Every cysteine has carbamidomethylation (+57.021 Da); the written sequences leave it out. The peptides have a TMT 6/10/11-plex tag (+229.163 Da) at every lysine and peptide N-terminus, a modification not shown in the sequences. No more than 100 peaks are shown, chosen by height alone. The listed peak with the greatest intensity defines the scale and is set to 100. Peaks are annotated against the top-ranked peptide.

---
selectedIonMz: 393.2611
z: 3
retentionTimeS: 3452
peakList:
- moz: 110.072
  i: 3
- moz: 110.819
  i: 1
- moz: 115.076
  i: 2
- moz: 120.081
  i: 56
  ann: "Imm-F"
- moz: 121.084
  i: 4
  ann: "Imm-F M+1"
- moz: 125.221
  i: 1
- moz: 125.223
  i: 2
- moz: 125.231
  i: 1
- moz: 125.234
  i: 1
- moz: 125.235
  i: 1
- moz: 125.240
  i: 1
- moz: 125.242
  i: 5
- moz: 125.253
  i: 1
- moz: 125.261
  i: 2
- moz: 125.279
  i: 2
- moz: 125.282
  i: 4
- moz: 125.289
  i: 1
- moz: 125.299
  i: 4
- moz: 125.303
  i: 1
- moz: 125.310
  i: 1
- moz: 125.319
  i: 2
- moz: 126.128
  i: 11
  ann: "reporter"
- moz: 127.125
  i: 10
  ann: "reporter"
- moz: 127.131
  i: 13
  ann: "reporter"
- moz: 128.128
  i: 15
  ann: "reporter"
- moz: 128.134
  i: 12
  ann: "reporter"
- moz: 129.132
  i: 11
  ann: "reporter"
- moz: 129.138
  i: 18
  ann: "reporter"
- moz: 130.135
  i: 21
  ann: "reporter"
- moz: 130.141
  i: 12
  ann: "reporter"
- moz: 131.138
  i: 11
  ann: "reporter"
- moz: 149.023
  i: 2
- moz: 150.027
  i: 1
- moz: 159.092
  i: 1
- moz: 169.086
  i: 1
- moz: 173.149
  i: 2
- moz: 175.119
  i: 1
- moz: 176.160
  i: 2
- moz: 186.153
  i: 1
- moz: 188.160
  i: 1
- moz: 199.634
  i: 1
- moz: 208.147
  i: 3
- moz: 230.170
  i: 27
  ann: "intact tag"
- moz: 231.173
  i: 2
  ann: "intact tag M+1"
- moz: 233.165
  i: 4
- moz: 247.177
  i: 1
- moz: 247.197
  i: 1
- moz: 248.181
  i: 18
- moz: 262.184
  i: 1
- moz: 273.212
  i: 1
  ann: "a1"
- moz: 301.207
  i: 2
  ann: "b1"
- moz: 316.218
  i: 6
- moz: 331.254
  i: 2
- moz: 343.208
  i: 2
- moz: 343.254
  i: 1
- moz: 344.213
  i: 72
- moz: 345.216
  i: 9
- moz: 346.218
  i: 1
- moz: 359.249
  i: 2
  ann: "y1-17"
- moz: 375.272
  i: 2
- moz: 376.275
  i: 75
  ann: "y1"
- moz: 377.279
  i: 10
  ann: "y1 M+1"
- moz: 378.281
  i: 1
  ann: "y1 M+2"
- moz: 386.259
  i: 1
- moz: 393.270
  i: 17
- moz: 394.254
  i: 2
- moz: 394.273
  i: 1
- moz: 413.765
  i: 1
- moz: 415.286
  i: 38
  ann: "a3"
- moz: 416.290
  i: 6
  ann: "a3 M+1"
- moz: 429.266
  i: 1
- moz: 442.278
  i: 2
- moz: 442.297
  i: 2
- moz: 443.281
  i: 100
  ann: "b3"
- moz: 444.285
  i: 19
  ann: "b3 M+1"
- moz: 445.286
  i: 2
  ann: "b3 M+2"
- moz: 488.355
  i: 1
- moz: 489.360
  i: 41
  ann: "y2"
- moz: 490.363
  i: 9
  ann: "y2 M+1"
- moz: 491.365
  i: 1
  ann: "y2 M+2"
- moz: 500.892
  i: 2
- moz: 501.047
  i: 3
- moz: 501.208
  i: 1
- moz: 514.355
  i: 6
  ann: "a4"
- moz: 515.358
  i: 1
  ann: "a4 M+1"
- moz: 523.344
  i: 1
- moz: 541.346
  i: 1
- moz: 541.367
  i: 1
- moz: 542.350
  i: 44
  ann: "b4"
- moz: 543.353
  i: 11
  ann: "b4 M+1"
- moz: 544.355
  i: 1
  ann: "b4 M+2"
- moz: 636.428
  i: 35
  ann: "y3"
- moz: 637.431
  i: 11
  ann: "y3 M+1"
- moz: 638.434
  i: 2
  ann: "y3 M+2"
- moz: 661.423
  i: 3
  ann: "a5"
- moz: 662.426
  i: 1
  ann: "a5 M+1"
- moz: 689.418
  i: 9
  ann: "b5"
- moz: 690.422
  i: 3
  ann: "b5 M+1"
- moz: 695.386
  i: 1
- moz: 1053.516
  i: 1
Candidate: AAAVFIK (probable)
Mods: only the fixed ones
Monoisotopic mass: 1176.7636 Da
Precursor error: -1.8 ppm
Intensity explained: 75%
Cleavages seen: 5 of 6
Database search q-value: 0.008
Stretches of unproven order: none

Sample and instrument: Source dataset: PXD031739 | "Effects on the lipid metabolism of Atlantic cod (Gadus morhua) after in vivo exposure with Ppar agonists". The sample originates from Gadus morhua. Recorded for this sample: material: liver. The proteins were cleaved with trypsin. Precursors were fragmented using HCD; instrument: Q Exactive.